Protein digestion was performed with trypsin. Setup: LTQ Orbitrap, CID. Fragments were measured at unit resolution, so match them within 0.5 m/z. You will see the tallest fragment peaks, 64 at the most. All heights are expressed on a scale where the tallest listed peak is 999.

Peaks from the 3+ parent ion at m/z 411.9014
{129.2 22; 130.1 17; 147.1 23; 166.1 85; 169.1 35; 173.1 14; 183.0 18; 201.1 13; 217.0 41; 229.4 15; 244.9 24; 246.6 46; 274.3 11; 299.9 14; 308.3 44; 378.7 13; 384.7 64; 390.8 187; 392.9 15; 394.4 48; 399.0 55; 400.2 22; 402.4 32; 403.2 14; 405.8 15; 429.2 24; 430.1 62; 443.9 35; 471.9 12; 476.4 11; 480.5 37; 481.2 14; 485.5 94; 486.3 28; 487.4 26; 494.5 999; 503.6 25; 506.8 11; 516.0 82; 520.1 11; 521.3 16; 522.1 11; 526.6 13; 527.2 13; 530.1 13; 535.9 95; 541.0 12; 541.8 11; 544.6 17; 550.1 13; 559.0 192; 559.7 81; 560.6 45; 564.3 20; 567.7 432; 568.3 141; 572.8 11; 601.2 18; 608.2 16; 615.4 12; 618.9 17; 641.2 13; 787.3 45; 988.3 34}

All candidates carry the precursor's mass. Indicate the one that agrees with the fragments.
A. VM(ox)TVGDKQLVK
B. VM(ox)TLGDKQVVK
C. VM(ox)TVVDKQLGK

A, which is VM(ox)TVGDKQLVK.

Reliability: almost certain
Fragment annotation:
* 147.1 = y1 +K
* 308.3 = y5²⁺
* 787.3 = y7 +GD
* 394.4 = y7²⁺
* 443.9 = y8²⁺ +V
* 494.5 = y9²⁺ +T
* 567.7 = y10²⁺ +M(ox)
* 988.3 = b9
* 559.0 = y10-H2O²⁺ or y10-NH3²⁺